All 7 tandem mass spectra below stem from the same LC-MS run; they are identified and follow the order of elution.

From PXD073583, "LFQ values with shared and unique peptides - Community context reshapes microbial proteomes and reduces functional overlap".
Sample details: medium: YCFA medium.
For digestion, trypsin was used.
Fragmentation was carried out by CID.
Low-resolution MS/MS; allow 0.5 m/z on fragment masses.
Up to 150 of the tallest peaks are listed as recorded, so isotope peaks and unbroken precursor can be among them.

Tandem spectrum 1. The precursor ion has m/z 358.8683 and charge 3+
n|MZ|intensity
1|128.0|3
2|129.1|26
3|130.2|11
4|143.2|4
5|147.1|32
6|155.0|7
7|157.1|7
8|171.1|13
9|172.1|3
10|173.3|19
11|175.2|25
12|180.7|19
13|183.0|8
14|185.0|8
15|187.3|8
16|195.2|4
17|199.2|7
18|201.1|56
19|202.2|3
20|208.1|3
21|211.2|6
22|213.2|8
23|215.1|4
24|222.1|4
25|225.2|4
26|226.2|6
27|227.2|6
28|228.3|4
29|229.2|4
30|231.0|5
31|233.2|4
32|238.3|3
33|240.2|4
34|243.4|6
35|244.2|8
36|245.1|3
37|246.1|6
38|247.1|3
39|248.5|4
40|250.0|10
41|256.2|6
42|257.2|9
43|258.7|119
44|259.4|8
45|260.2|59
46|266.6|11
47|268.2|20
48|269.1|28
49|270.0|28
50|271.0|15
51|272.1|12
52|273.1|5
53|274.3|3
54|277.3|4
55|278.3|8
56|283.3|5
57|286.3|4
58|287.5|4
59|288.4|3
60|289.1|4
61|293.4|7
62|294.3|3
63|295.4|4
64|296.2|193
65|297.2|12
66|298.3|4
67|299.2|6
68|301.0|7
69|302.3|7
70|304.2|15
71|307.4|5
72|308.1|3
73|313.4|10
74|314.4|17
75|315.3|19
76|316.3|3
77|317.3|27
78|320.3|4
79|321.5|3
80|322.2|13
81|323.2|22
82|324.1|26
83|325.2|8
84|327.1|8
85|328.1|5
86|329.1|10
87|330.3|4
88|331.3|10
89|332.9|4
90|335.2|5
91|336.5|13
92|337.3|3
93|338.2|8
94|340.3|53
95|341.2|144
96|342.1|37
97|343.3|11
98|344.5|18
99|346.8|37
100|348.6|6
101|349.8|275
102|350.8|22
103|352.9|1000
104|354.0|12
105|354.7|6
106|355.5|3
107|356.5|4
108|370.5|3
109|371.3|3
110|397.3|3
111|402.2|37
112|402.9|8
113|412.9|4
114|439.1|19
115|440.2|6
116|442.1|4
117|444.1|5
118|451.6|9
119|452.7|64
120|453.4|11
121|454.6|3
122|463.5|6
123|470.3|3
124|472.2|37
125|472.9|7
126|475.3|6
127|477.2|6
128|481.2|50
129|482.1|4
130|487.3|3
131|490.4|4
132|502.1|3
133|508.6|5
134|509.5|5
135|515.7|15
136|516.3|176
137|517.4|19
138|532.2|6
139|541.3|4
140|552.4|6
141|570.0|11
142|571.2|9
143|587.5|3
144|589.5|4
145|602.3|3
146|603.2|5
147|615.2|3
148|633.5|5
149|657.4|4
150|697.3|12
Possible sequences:
  LGTVATGN[Deamidated]GKR (strong)
Backbone bonds with an ion: 6 of 10
Source protein: TldD protein (SAMN02745229_00647, A0A1M5TXM7)
Stretches of unproven order: T6-K10
Peak identities: y1 (175.2) | y9-H2O(3+) (296.2) | y6(2+) (317.3) | y7(2+) (352.9) | y8(2+) (402.2) | y9(2+) (452.7) | y10(2+) (481.2)

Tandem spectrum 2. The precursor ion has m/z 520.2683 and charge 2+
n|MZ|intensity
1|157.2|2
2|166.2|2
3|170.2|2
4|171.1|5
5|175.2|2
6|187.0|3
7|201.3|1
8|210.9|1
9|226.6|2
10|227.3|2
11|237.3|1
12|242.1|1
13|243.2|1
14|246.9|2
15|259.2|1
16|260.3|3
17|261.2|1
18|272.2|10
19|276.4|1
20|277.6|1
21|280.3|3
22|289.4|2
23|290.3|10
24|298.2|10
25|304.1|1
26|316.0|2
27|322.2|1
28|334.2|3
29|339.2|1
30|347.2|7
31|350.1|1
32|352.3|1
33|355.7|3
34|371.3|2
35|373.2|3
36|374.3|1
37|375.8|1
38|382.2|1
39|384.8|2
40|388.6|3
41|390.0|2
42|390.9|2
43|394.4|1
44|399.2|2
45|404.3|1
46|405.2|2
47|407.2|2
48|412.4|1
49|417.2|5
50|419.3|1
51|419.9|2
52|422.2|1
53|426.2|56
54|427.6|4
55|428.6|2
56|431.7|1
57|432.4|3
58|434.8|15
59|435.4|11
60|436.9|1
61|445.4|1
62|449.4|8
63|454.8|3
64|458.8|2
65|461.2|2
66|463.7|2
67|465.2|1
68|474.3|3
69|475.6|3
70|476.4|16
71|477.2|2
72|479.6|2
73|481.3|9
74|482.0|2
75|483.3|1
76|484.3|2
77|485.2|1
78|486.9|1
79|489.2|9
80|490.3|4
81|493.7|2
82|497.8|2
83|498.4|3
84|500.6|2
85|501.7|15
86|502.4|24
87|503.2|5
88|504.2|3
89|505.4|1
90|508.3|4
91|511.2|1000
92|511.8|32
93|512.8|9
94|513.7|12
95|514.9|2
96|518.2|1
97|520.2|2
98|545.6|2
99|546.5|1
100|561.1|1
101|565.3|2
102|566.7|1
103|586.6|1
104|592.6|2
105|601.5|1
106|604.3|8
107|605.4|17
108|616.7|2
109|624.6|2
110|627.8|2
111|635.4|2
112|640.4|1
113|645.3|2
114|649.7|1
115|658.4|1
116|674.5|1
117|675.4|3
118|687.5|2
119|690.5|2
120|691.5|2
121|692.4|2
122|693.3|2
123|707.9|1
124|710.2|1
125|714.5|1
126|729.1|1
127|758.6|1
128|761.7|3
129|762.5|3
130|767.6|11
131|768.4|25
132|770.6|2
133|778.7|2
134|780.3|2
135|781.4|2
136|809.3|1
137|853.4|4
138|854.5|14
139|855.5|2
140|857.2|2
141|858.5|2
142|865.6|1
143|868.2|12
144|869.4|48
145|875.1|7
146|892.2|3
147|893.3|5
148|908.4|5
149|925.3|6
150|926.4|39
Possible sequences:
  IGTYQ[Deamidated]ESIK (very strong)
Backbone bonds with an ion: 3 of 8
Source protein: Basic membrane protein A (SAMN02745229_00491, A0A1M5T516)
Stretches of unproven order: Y4-K9
Peak identities: y7-H2O(2+) (426.2) | parent-H2O(2+) (511.2) | y6 (768.4) | y7 (869.4) | y8 (926.4)

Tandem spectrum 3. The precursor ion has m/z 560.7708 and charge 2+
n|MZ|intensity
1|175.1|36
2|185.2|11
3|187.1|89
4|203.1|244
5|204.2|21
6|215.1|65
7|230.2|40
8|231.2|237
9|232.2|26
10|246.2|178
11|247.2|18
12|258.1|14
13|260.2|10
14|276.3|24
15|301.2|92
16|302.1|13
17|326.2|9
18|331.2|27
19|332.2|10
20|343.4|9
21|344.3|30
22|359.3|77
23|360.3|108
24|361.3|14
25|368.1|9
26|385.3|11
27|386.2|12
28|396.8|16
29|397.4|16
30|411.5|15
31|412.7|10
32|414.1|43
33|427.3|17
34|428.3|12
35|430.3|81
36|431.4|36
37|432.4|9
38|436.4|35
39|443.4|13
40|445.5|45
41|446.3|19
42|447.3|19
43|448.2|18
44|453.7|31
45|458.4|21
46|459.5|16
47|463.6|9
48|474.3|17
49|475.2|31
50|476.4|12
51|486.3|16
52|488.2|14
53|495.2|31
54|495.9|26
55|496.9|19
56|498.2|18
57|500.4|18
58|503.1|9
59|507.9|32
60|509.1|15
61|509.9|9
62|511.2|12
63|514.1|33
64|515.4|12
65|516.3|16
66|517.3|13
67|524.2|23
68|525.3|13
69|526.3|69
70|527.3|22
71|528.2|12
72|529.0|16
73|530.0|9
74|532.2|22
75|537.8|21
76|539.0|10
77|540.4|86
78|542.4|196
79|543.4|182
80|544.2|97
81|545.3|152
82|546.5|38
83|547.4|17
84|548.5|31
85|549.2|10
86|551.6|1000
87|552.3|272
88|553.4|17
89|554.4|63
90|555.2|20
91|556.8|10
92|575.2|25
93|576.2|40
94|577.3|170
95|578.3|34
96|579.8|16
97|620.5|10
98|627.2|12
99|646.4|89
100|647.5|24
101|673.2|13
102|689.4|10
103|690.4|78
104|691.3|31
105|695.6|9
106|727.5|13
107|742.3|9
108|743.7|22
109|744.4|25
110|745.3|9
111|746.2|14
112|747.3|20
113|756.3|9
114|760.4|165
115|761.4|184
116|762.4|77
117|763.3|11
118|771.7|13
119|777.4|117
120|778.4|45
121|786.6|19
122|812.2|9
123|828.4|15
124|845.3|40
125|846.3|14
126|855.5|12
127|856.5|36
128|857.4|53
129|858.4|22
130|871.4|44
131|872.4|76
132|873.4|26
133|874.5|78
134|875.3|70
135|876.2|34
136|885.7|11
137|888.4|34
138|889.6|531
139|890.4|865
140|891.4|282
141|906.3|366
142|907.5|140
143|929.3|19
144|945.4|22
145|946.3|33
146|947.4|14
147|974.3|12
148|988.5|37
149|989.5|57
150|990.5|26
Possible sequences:
  MVEN[Deamidated]TDAIAR (very strong)
Backbone bonds with an ion: 9 of 9
Source protein: Putative endopeptidase (SAMN02745229_03745, A0A1M6EM26)
Stretches of unproven order: none
Peak identities: y1 (175.1) | a2 (203.1) | b2 (231.2) | y2 (246.2) | y3 (359.3) | b3 (360.3) | b3 isotope (361.3) | y4 (430.3) | b4 (475.2) | b4 isotope (476.4) | y5 (545.3) | parent-H2O(2+) (551.6) | b5 (576.2) | y6 (646.4) | y6 isotope (647.5) | y7 (761.4) | b7 (762.4) | b7 isotope (763.3) | b8-H2O (857.4) | y8-H2O (872.4) | y8 (890.4) | y8 isotope (891.4) | y9 (989.5) | y9 isotope (990.5)

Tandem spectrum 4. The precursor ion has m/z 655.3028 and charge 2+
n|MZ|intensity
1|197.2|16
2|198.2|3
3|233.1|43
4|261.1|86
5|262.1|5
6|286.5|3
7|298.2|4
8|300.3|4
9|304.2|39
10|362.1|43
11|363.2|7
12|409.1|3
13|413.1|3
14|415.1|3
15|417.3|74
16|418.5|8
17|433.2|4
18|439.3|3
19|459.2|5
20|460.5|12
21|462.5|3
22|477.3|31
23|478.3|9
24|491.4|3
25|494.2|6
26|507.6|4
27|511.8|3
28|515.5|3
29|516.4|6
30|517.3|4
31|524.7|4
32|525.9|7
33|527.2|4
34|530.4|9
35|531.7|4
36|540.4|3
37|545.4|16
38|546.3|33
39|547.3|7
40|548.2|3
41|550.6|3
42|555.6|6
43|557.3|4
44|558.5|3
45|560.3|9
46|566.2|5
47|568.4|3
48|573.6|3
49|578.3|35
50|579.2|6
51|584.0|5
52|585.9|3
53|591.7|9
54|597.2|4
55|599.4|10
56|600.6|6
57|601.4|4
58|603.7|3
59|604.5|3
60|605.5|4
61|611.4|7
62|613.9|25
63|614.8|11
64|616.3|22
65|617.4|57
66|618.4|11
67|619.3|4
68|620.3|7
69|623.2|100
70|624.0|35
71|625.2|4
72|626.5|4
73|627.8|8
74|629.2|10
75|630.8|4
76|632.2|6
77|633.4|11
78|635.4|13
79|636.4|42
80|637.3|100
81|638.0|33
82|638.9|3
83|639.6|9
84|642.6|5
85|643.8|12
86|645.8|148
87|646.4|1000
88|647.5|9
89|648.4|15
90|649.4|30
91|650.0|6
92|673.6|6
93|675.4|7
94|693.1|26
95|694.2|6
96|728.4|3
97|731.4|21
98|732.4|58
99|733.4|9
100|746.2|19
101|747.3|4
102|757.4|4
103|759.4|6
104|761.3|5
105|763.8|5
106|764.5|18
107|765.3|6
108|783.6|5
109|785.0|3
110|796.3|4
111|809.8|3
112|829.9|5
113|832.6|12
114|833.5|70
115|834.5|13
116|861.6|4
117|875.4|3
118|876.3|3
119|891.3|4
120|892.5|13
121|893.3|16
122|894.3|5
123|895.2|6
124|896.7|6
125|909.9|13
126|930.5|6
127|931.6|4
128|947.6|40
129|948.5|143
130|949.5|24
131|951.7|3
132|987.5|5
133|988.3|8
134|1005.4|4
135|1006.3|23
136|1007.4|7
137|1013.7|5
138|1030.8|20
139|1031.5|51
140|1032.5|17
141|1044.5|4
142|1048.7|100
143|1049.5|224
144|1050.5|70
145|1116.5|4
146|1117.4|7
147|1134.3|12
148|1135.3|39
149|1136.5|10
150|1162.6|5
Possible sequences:
  M[Oxidation]LTDTDAQ[Deamidated]LER (very strong)
Backbone bonds with an ion: 7 of 10
Source protein: Arabinogalactan oligomer / maltooligosaccharide transport system substrate-binding protein (SAMN02745229_03142, A0A1M6BE07)
Stretches of unproven order: M1-L2, Q8-L9, E10-R11
Peak identities: a2 (233.1) | b2 (261.1) | y2 (304.2) | b3 (362.1) | b3 isotope (363.2) | b4 (477.3) | b4 isotope (478.3) | y4 (546.3) | y4 isotope (547.3) | b5 (578.3) | b5 isotope (579.2) | y5 (617.4) | y5 isotope (618.4) | parent-H2O(2+) (646.4) | y6 (732.4) | y6 isotope (733.4) | y7 (833.5) | y7 isotope (834.5) | y8 (948.5) | y8 isotope (949.5) | y9-H2O (1031.5) | y9-H2O isotope (1032.5) | y9 (1049.5) | y9 isotope (1050.5)

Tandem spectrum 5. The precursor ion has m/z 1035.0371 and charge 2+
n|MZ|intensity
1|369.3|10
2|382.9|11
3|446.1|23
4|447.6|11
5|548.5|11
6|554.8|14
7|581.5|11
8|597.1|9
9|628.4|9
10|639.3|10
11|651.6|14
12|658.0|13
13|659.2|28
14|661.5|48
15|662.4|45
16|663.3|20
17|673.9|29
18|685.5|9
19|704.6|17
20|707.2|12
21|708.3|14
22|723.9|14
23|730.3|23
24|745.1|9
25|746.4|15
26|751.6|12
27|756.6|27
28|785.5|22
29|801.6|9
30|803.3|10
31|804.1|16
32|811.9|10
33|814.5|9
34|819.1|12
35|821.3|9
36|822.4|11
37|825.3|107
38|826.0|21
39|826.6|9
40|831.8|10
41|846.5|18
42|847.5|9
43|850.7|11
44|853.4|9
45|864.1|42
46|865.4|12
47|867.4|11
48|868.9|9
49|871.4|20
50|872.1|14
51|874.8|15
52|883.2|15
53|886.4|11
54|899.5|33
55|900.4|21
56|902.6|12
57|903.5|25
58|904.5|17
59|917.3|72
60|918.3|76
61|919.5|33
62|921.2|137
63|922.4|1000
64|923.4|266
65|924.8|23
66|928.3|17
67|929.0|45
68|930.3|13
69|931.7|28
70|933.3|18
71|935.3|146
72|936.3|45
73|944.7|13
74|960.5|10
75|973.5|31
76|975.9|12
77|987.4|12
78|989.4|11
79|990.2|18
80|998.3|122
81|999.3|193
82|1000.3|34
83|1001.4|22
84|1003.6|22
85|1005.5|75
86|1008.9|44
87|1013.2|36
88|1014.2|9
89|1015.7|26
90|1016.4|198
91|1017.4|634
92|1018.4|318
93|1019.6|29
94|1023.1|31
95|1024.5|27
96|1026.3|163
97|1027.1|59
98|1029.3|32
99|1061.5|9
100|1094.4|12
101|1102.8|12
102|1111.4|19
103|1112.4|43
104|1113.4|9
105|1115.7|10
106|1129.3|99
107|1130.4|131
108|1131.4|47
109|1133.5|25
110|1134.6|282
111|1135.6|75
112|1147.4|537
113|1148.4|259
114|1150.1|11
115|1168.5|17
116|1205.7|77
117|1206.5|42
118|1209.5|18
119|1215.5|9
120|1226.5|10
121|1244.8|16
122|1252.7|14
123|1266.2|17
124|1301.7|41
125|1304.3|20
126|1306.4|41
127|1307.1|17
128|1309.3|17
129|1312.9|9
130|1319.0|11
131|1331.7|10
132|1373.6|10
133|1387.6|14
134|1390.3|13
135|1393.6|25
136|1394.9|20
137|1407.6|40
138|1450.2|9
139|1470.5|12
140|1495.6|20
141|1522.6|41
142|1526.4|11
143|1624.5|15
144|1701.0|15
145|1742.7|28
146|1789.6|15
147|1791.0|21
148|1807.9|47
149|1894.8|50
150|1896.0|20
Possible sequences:
  NVLGYESTAVLPYSQ[Deamidated]ALSR (strong)
Backbone bonds with an ion: 11 of 18
Source protein: Glucose-6-phosphate isomerase (pgi, A0A1M5WR47)
Stretches of unproven order: N1-L3, G4-Y5, S7-T8, V10-L11, S14-Q15, A16-L17
Peak identities: y4 (446.1) | b6-NH3 (659.2) | y7 (825.3) | b9-H2O (917.3) | b9-NH3 (918.3) | b9-NH3 isotope (919.5) | y8 (922.4) | y8 isotope (923.4) | b9 (935.3) | b9 isotope (936.3) | b10-H2O (1016.4) | b10-NH3 (1017.4) | b10-NH3 isotope (1018.4) | parent-H2O(2+) (1026.3) | b11-H2O (1129.3) | b11-NH3 (1130.4) | b11-NH3 isotope (1131.4) | y10 (1134.6) | y10 isotope (1135.6) | b11 (1147.4) | b11 isotope (1148.4) | y11 (1205.7) | y11 isotope (1206.5) | y13 (1393.6) | b13 (1407.6) | y14 (1522.6) | y16 (1742.7) | b17 (1807.9) | b18 (1894.8)

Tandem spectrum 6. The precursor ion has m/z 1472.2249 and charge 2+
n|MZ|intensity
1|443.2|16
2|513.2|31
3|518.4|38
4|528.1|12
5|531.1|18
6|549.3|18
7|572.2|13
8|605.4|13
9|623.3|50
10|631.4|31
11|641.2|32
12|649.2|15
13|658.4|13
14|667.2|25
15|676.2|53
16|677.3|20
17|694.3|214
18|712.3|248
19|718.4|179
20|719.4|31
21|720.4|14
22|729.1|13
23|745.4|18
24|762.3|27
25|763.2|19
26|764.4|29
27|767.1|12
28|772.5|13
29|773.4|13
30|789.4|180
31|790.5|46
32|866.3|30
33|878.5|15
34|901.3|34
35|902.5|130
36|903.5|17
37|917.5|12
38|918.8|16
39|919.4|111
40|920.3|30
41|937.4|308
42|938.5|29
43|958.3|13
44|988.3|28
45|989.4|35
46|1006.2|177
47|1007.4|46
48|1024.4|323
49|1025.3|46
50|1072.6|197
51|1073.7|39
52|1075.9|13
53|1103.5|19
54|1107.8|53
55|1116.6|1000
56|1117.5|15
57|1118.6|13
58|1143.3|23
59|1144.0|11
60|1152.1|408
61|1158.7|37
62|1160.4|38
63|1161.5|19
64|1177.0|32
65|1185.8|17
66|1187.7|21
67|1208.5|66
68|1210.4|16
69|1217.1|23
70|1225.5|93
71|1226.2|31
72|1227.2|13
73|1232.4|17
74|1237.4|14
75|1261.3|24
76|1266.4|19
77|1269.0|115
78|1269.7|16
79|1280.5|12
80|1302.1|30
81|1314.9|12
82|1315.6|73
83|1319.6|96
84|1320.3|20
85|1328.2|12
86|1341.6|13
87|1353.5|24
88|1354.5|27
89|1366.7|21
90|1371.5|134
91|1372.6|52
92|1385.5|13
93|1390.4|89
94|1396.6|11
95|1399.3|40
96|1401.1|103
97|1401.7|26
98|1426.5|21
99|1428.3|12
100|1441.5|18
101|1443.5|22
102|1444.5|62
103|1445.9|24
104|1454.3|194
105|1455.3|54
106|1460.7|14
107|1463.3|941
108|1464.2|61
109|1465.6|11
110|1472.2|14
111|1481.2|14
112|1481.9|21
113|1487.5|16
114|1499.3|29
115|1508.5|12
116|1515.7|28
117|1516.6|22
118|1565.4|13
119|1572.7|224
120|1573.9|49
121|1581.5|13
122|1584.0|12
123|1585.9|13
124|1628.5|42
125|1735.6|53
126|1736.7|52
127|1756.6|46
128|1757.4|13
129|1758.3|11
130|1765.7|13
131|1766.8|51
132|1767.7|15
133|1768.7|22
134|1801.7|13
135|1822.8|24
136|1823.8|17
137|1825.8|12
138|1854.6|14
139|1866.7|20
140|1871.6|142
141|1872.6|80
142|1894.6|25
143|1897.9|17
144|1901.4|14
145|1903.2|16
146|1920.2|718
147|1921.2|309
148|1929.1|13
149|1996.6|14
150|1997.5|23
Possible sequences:
  AAYTSFAPGASPSYGAEQN[Deamidated]GLLASLNSVAK (very strong)
Backbone bonds with an ion: 21 of 29
Source protein: Formate acetyltransferase (SAMN02745229_02783, A0A1M5ZWD1)
Stretches of unproven order: P8-G9, A16-E17, G20-L21, N26-K30
Peak identities: y5 (518.4) | b6-H2O (623.3) | y6 (631.4) | b6 (641.2) | b7-H2O (694.3) | b7 (712.3) | y7 (718.4) | y7 isotope (719.4) | y8 (789.4) | y8 isotope (790.5) | b9 (866.3) | y9 (902.5) | y9 isotope (903.5) | b10-H2O (919.4) | b10-H2O isotope (920.3) | b10 (937.4) | b10 isotope (938.5) | b11-H2O (1006.2) | b11-H2O isotope (1007.4) | b11 (1024.4) | b11 isotope (1025.3) | y11 (1072.6) | y11 isotope (1073.7) | y23(2+) (1116.6) | y24(2+) (1152.1) | y12 (1187.7) | b13 (1208.5) | y25(2+) (1225.5) | y26(2+) (1269.0) | y13 (1315.6) | y27(2+) (1319.6) | b14-H2O (1353.5) | b14 (1371.5) | b14 isotope (1372.6) | y28(2+) (1401.1) | parent-H2O(2+) (1463.3) | y15 (1515.7) | y15 isotope (1516.6) | y16 (1572.7) | b17 (1628.5) | b18 (1756.6) | y18 (1822.8) | y18 isotope (1823.8) | b19 (1871.6) | b19 isotope (1872.6) | y19 (1920.2) | y19 isotope (1921.2)

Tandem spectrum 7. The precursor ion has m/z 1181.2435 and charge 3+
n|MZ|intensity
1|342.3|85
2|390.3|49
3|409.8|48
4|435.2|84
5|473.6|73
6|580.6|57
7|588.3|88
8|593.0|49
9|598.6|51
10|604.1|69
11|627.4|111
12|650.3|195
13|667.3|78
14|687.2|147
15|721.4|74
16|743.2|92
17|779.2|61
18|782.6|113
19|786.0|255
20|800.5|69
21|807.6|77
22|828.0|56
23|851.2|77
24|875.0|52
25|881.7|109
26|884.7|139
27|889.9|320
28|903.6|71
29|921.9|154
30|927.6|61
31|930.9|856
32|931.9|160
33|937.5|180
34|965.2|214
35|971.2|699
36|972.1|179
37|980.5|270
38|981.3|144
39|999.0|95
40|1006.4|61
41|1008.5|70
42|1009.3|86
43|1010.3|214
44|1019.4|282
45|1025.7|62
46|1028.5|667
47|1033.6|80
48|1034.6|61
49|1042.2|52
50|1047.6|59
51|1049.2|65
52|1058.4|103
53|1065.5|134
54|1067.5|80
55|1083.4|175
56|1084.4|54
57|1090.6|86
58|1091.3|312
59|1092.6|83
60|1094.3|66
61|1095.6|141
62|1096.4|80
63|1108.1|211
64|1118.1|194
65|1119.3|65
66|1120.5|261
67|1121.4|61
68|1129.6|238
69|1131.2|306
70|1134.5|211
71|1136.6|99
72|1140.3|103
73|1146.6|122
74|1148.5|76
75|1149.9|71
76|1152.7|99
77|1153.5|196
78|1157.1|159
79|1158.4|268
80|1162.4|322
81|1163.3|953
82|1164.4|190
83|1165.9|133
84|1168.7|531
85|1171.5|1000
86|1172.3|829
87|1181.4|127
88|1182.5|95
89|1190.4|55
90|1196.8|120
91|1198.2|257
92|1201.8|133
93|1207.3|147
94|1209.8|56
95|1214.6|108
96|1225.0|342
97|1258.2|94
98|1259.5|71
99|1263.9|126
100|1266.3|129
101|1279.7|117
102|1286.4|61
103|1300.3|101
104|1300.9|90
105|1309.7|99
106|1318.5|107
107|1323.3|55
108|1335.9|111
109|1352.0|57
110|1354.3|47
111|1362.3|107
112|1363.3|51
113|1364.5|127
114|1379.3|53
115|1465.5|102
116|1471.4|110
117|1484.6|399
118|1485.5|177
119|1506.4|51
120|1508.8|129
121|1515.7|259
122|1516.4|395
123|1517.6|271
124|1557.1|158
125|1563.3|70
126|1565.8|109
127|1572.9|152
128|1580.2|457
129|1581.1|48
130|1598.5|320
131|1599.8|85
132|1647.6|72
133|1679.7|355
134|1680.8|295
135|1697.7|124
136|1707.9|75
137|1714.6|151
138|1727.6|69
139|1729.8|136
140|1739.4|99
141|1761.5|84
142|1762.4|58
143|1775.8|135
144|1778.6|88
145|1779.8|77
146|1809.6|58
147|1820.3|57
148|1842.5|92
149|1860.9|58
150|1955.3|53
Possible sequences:
  SNVDLTQYGITGTTEVVYNPSYELLFEEETK selected as M+2 (strong)
Backbone bonds with an ion: 12 of 30
Source protein: Phosphoenolpyruvate carboxykinase (ATP) (pckA, A0A1M6AEM9)
Stretches of unproven order: S1-L5, T6-I10, T11-T13, T14-E15, P20-S21, L25-K31
Peak identities: b17(2+) (889.9) | y15(2+) (930.9) | b18(2+) (971.2) | y16(2+) (980.5) | y8 (1008.5) | b19-H2O(2+) (1019.4) | b19(2+) (1028.5) | b10 (1091.3) | y18(2+) (1095.6) | b21(2+) or y9-NH3 (1120.5) | b22(2+) (1201.8) | y21(2+) (1225.0) | b23(2+) (1266.3) | y10 (1300.3) | b24(2+) (1323.3) | y12 (1484.6) | y12 isotope (1485.5) | y26(2+) (1506.4) | b27-H2O(2+) (1508.8) | y13 (1598.5) | b16 (1679.7) | b16 isotope (1680.8) | y14 (1761.5) | y14 isotope (1762.4) | b17 (1778.6) | y15 (1860.9)